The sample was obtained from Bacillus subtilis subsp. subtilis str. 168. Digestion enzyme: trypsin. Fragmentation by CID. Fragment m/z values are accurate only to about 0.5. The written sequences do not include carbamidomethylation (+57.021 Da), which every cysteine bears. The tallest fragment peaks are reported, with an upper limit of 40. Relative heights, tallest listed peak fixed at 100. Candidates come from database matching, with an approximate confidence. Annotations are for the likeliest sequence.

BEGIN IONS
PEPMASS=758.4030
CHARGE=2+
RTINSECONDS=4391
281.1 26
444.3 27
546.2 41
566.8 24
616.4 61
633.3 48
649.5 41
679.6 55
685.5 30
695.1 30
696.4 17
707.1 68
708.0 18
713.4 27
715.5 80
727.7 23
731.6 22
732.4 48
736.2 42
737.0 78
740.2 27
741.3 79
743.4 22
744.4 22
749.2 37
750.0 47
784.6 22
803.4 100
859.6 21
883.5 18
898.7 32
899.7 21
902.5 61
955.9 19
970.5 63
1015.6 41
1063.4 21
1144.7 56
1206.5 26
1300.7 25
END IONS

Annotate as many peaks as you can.
633.3 y6
732.4 y7 +V
803.4 y8 +A
902.5 y9 +V
1015.6 y10 +I
1144.7 y11 +E
1300.7 y13 +GV
713.4 b7
784.6 b8 +A
883.5 b9 +V
696.4 b7-NH3
749.2 precursor-H2O(2+)

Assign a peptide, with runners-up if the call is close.
1. SQGVEIVAVNVGESK (confidence 99%)